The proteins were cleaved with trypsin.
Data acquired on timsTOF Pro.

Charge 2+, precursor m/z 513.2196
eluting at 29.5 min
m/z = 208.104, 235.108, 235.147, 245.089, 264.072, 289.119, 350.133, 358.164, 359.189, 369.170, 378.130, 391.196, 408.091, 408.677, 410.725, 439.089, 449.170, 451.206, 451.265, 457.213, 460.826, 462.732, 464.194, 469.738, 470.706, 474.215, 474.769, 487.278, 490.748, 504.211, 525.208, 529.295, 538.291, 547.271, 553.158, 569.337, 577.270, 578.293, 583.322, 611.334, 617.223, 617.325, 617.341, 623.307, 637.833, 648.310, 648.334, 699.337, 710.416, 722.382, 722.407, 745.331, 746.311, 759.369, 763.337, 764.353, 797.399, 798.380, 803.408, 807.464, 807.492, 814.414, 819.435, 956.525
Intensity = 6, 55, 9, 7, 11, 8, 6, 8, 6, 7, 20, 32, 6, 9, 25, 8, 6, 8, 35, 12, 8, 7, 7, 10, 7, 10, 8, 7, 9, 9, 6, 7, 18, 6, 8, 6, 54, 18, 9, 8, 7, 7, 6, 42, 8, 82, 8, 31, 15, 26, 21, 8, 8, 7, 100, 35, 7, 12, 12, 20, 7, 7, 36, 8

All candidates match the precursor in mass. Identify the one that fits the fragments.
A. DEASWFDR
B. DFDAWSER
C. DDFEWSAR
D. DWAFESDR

B, i.e. DFDAWSER.

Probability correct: 99%
Peak labels: 763.34 y6, 648.31 y5, 235.11 a2, 577.27 y4, 391.20 y3, 378.13 b3, 504.21 precursor-18^2, 746.31 y6-17, 745.33 y6-18, 245.09 b2-18, 449.17 b4, 350.13 a3
Likely co-fragmented peptide: QPEFSKPVGDYIR (3+), giving 451.27 y3, 722.38 y6, 814.41 b7, 819.44 y7